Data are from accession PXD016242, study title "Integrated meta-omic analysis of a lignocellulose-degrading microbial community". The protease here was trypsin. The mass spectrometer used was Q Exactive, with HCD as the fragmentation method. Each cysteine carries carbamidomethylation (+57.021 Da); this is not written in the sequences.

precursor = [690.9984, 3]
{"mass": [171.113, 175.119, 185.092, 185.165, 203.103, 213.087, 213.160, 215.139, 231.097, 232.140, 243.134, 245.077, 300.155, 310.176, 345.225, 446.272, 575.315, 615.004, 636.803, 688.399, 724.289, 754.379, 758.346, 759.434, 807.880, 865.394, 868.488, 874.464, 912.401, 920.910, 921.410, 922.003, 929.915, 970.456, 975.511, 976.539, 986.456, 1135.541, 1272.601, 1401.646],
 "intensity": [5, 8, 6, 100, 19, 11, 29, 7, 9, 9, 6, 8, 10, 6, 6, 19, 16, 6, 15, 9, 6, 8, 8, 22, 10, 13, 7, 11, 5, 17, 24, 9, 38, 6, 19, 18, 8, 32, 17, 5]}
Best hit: VIEDVNEHCTDALETLGR
Reliability: 99%
Could also be: none
Calculated monoisotopic mass: 2069.9688 Da | Precursor mass error: +2.2 ppm | Intensity explained: 87% | Cleavages seen: 17 of 17 | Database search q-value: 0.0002 | From protein: Aspartate--tRNA(Asp/Asn) ligase (aspS, O26328) | Position in protein: 258-275 | Measured neutral mass: 2069.973 Da | Order taken from the database: none
Peak identities:
175.12,y1 +R
232.14,y2 +G
345.23,y3 +L
446.27,y4 +T
575.32,y5 +E
688.40,y6 +L
759.43,y7 +A
874.46,y8 +D
975.51,y9 +T
1135.54,y10 +C
1272.60,y11 +H
636.80,y11++
1401.65,y12 +E
758.35,y13++ +N
807.88,y14++ +V
865.39,y15++ +D
929.92,y16++ +E
986.46,y17++ +I
213.16,b2 +VI
920.91,y16-H2O++
921.41,y16-NH3++
185.17,a2
171.11,internal-LG
203.10,internal-ET-CO
213.09,internal-ET-H2O
215.14,internal-TL
231.10,internal-ET
243.13,internal-IE
245.08,internal-ED
300.16,internal-DAL